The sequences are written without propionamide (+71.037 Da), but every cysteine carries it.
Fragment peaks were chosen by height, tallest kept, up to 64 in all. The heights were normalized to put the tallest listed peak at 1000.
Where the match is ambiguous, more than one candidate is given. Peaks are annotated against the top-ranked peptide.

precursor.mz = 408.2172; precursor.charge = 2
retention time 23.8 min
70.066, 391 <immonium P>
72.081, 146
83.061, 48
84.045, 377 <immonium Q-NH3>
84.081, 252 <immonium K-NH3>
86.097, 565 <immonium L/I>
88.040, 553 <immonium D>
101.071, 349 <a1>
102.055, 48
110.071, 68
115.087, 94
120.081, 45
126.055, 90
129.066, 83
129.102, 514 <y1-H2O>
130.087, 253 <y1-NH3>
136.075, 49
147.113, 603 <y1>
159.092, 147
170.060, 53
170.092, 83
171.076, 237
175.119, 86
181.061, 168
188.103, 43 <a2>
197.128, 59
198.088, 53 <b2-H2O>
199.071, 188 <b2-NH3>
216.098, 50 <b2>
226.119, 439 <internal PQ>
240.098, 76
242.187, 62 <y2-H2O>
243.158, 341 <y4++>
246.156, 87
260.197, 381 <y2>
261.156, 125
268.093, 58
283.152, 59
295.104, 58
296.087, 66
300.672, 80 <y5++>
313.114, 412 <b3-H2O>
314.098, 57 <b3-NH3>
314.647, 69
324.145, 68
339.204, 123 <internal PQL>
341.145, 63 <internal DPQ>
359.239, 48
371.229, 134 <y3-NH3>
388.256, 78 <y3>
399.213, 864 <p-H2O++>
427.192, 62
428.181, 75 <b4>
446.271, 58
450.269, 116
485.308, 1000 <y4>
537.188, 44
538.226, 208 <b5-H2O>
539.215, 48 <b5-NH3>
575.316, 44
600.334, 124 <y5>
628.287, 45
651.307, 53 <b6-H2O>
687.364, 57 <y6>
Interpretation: QSDPQLK - 99%
PTMs: none
Calculated mass: 814.4185 Da
Error: +1.7 ppm
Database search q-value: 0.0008
Species: Bos taurus
Residues whose order the peaks leave open: none

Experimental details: The analysed material came from Bos taurus. Conditions of this sample: strain: German Holstein; material: kidney cortex and medulla; medium: total mixed ration, 15% crude protein. Proteolysis: trypsin. Acquired on Q Exactive HF.